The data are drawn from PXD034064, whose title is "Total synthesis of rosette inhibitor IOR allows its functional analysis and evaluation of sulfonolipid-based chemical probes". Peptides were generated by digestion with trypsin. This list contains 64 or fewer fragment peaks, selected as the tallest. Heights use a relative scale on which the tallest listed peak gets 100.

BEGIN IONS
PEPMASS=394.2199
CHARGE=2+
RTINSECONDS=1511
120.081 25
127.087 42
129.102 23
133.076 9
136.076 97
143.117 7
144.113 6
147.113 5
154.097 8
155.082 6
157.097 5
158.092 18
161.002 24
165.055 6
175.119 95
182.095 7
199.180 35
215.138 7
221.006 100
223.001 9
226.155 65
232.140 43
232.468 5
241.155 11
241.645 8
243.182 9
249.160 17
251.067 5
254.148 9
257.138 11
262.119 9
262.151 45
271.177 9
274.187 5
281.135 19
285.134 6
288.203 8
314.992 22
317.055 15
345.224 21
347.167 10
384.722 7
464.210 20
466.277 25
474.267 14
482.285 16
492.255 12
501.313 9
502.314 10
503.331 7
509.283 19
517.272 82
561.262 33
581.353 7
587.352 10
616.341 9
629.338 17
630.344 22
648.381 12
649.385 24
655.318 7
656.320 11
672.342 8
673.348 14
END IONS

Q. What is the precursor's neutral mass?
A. 786.425 Da; that is (m/z − 1.00728) times 2.

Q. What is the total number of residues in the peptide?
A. Length: 7 residues.

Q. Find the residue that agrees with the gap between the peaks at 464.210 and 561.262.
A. The distance between the peaks is 97.052, which fits the residue mass of proline (P), 97.053.

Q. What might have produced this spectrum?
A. LLPSDSR
Chance of being right: 95%

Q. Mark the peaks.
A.
y1-NH3 158.092
y1 175.119
a2 199.180
y2 262.151
y5++ 281.135
y4 464.210
y5 561.262

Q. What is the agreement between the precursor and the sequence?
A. Against the calculated m/z of 394.2191, the error is +2.1 ppm.

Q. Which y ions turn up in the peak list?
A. y1, y2, y4 and y5.

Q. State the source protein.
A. Oxysterol-binding protein 1 (PTSG_07687, F2UHH1, Salpingoeca rosetta), residues 405 to 411.